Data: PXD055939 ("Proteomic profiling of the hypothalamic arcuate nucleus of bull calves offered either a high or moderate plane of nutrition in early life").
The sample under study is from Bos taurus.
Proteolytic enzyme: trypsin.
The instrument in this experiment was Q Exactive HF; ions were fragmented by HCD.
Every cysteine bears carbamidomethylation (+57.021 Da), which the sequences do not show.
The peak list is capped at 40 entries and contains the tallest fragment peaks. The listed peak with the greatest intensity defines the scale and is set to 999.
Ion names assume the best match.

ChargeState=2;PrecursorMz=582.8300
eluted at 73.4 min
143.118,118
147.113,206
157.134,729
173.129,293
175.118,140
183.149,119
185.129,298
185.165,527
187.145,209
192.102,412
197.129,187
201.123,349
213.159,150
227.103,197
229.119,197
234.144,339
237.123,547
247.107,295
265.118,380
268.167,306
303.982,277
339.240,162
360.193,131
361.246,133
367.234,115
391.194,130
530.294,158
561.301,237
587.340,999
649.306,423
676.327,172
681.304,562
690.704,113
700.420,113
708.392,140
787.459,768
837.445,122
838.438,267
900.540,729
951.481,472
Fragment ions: 147.113 = y1 | 361.246 = y3 | 587.340 = y5 | 700.420 = y6 | 787.459 = y7 | 900.540 = y8 | 265.118 = b2 | 247.107 = b2-H2O | 360.193 = b3-H2O | 237.123 = a2
Candidates, best first:
  YTISIPETLK (confidence 99%)
Modified residues: none; Molecular formula: C54H89N11O17; Monoisotopic mass: 1163.6438 Da; Precursor mass error: +1.4 ppm; Explained intensity: 35%; Backbone bonds with an ion: 6 of 9; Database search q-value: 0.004; Source protein: Cytoplasmic aconitate hydratase (ACO1, Q0VCU1); Protein positions: 835-844; Protein's organism: Bos taurus; Precursor neutral mass: 1163.645 Da; Residues the ladder does not order: Y1-T2, P6-E7, T8-L9